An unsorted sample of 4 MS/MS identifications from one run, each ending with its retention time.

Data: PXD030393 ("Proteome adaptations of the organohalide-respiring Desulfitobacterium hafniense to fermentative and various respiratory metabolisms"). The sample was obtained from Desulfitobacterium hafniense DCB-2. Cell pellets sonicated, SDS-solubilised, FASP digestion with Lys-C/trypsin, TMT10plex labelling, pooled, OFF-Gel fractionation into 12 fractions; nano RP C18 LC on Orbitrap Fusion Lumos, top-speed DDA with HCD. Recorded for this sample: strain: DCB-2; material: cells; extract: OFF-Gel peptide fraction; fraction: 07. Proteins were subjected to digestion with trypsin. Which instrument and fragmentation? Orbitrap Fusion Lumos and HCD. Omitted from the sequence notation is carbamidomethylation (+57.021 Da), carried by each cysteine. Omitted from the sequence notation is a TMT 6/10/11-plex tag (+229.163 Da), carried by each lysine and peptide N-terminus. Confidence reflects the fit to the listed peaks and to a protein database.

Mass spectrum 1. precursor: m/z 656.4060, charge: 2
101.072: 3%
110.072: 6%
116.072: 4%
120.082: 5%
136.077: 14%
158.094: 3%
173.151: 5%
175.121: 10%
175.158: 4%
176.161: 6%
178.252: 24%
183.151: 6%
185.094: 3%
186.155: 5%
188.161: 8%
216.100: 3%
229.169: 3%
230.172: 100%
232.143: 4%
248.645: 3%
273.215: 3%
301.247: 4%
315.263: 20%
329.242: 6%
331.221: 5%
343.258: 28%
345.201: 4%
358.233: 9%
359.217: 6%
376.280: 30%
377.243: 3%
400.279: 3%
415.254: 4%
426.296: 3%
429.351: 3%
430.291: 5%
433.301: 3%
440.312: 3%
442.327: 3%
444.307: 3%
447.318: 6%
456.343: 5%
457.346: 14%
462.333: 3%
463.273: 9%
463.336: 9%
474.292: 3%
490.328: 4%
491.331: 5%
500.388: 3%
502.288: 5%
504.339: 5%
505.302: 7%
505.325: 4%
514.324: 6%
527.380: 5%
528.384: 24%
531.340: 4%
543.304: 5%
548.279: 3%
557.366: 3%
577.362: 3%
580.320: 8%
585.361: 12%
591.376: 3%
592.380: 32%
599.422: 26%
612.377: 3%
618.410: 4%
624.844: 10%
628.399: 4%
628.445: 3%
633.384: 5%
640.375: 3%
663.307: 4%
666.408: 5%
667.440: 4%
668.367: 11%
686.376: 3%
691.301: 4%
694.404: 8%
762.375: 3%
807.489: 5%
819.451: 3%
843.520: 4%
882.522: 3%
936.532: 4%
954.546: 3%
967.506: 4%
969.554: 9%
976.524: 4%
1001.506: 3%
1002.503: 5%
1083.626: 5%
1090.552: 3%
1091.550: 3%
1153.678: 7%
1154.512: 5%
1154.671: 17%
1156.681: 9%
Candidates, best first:
* LSTYLEK (confidence 0.98)
Peaks accounted for: 136.077 (Imm-Y), 230.172 (whole tag), 315.263 (a1), 343.258 (b1), 376.280 (y1), 430.291 (b2), 505.325 (y2), 531.340 (b3), 618.410 (y3), 666.408 (a4), 694.404 (b4), 807.489 (b5), 882.522 (y5), 936.532 (b6), 969.554 (y6)
Retention time: 86.1 min

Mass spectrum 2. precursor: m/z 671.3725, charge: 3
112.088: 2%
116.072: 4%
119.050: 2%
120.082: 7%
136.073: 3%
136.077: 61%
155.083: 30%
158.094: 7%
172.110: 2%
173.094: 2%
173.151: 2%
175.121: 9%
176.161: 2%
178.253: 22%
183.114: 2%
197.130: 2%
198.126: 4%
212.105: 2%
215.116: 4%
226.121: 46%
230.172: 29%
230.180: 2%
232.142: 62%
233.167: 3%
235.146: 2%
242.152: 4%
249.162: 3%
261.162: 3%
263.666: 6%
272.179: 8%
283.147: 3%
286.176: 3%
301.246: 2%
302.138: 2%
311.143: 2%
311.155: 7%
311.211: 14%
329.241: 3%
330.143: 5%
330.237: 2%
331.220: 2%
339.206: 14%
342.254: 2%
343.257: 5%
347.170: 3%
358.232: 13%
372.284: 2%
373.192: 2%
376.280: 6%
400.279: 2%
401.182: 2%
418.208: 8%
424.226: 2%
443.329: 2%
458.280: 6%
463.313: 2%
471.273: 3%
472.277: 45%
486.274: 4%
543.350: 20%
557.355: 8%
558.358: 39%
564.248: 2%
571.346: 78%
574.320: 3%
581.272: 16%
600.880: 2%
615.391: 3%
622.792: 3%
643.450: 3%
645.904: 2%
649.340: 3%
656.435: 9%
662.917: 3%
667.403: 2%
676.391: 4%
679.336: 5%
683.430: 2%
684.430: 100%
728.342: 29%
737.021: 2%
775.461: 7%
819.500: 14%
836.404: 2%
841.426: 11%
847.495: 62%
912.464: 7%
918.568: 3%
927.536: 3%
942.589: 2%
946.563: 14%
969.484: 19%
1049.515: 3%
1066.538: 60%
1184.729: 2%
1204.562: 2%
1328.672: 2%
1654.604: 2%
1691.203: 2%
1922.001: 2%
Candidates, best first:
* QNVLYVPGALFYADGR (confidence 0.99)
Peaks accounted for: 112.088 (Imm-R-NH3), 120.082 (Imm-F), 136.077 (Imm-Y), 155.083 (int(PG)), 158.094 (y1-NH3), 175.121 (y1), 197.130 (int(VP)), 215.116 (y2-NH3), 226.121 (int(PGA)), 230.172 (whole tag), 232.142 (y2), 233.167 (int(LF-CO)), 242.152 (int(GAL)), 261.162 (int(LF)), 283.147 (int(FY-CO)), 311.143 (int(FY)), 330.143 (y3-NH3), 330.237 (a1), 339.206 (int(PGAL)), 347.170 (y3), 358.232 (b1), 401.182 (y4-NH3), 418.208 (y4), 424.226 (int(LFY)), 472.277 (b2), 486.274 (int(PGALF)), 543.350 (a3), 564.248 (y5-NH3), 571.346 (b3), 581.272 (y5), 649.340 (int(PGALFY)), 656.435 (a4), 667.403 (b4-NH3), 684.430 (b4), 728.342 (y6), 819.500 (a5), 841.426 (y7), 847.495 (b5), 912.464 (y8), 918.568 (a6), 946.563 (b6), 969.484 (y9), 1049.515 (y10-NH3), 1066.538 (y10), 1328.672 (y12)
Retention time: 111.3 min

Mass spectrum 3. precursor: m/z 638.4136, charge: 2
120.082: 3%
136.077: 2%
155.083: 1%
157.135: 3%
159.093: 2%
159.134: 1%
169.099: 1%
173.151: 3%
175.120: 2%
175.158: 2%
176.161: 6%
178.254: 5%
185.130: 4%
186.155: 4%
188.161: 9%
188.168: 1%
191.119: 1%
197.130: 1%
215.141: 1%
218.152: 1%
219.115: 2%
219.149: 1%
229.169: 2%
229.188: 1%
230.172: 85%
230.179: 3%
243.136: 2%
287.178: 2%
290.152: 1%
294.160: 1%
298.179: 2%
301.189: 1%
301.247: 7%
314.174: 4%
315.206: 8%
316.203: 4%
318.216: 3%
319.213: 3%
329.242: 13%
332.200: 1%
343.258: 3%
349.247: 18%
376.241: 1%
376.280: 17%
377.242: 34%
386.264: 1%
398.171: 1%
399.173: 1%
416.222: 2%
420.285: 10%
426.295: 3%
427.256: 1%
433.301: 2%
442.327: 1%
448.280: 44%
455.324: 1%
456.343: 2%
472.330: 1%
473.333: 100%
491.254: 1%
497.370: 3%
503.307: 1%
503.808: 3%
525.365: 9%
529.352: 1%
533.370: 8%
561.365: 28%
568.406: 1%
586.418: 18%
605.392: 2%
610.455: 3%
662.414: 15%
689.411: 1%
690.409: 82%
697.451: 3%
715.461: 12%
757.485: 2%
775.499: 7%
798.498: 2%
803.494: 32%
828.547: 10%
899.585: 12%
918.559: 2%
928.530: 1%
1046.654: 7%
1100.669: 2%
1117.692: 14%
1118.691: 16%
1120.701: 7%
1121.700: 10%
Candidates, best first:
* FALELPK (confidence 0.99)
Peaks accounted for: 120.082 (Imm-F), 157.135 (int(AL-CO)), 185.130 (int(AL)), 215.141 (int(LE-CO)), 230.172 (whole tag), 243.136 (int(LE)), 314.174 (int(ALE)), 349.247 (a1), 376.280 (y1), 377.242 (b1), 420.285 (a2), 427.256 (int(ALEL)), 448.280 (b2), 455.324 (y2-H2O), 473.333 (y2), 533.370 (a3), 561.365 (b3), 568.406 (y3-H2O), 586.418 (y3), 662.414 (a4), 690.409 (b4), 697.451 (y4-H2O), 715.461 (y4), 775.499 (a5), 803.494 (b5), 828.547 (y5), 899.585 (y6)
Retention time: 101.5 min

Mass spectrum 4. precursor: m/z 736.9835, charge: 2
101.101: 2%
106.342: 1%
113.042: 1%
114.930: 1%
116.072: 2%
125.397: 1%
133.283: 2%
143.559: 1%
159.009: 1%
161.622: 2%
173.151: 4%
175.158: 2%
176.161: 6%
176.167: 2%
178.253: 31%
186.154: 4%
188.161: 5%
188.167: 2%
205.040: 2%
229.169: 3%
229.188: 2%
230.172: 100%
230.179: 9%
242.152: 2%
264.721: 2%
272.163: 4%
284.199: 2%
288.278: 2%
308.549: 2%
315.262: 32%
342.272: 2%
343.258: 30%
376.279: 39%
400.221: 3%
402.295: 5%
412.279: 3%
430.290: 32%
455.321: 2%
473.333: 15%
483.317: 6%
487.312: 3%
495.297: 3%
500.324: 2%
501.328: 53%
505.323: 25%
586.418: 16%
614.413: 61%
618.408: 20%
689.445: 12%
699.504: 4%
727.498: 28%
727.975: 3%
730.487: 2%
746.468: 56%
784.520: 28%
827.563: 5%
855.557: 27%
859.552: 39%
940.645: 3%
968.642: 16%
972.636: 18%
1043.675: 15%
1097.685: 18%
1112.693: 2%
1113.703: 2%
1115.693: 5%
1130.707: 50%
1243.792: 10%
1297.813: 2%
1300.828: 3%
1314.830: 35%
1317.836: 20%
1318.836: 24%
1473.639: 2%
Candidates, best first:
* ISALLGALEK (confidence 0.99)
Peaks accounted for: 230.172 (whole tag), 242.152 (int(LGA)), 272.163 (int(SAL)), 284.199 (int(LLG)), 315.262 (a1), 343.258 (b1), 376.279 (y1), 402.295 (a2), 412.279 (b2-H2O), 430.290 (b2), 473.333 (a3), 483.317 (b3-H2O), 487.312 (y2-H2O), 501.328 (b3), 505.323 (y2), 586.418 (a4), 614.413 (b4), 618.408 (y3), 689.445 (y4), 699.504 (a5), 727.498 (b5), 727.975 (parent-H2O^2), 746.468 (y5), 784.520 (b6), 827.563 (a7), 855.557 (b7), 859.552 (y6), 940.645 (a8), 968.642 (b8), 972.636 (y7), 1043.675 (y8), 1097.685 (b9), 1112.693 (y9-H2O), 1113.703 (y9-H2O M+1), 1130.707 (y9)
Retention time: 118.9 min